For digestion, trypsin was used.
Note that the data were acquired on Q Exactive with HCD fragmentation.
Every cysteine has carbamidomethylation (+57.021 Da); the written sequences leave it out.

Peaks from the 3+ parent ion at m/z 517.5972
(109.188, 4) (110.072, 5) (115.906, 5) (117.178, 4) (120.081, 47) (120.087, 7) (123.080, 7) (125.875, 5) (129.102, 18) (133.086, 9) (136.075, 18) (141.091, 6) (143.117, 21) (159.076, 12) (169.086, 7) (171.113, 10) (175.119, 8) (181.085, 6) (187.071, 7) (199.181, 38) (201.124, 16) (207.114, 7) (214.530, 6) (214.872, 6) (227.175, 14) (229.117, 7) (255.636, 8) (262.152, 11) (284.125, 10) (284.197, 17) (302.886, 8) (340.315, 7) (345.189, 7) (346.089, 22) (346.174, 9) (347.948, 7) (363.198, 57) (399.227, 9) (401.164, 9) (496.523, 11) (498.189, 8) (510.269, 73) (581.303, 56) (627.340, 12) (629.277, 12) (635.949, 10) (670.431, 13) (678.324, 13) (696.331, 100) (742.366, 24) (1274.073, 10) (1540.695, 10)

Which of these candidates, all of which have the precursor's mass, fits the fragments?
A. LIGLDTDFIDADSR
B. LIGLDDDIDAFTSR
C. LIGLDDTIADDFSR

Final answer: B, LIGLDDDIDAFTSR. How many b and y ions does each candidate match? 4 for A, 11 for B and 5 for C.

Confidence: confident, 99%
Annotated peaks: immonium F = 120.081 | int IG-CO = 143.117 | int DA-CO = 159.076 | int IG = 171.113 | y1 = 175.119 | int DA = 187.071 | a2 = 199.181 | int LD-CO = 201.124 | b2 = 227.175 | int LD = 229.117 | y4++ = 255.636 | y2 = 262.152 | b3 = 284.197 | y3-H2O = 345.189 | int DDD = 346.089 | y3-NH3 = 346.174 | y3 = 363.198 | int IGLD = 399.227 | int GLDD = 401.164 | y4 = 510.269 | y5 = 581.303 | b6 = 627.340 | y6-H2O = 678.324 | y6 = 696.331 | b7 = 742.366